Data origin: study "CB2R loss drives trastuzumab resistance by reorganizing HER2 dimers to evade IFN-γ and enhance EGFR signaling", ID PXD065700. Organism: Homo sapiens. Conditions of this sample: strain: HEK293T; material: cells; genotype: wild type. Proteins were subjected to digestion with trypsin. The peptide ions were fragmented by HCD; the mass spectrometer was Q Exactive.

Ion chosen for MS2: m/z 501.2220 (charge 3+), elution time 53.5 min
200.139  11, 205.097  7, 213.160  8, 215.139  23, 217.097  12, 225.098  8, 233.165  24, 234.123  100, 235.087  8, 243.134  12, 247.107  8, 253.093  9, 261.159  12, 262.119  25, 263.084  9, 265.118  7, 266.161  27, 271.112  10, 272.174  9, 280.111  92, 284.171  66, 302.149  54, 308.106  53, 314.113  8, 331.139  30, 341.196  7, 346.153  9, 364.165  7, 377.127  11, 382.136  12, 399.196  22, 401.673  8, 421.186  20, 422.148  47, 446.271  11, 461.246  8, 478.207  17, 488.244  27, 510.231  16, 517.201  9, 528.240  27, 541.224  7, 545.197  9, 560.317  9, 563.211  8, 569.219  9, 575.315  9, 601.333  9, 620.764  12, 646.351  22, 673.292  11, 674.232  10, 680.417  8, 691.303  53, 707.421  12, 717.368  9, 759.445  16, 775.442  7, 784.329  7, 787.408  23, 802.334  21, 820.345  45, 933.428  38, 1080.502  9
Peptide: (cam)-GFC(cam)FLEYEDHK
Match confidence: likely
Precursor neutral mass: 1500.644 Da
Labelled peaks: 284.171 -> y2 +HK, 399.196 -> y3 +D, 528.240 -> y4 +E, 691.303 -> y5 +Y, 346.153 -> y5²⁺, 820.345 -> y6 +E, 933.428 -> y7 +L, 1080.502 -> y8 +F, 620.764 -> y9²⁺ +C(cam), 262.119 -> b2 +(cam)-GF, 422.148 -> b3 +C(cam), 569.219 -> b4 +F, 266.161 -> y2-H2O, 510.231 -> y4-H2O, 673.292 -> y5-H2O, 802.334 -> y6-H2O, 401.673 -> y6-H2O²⁺, 234.123 -> a2, 541.224 -> a4, 215.139 -> int. LE-CO, 225.098 -> int. DH-CO, 233.165 -> int. FL-CO, 243.134 -> int. LE, 253.093 -> int. DH, 261.159 -> int. FL, 280.111 -> int. FC(cam)-CO, 308.106 -> int. FC(cam), 382.136 -> int. EDH, 421.186 -> int. C(cam)FL, 545.197 -> int. YEDH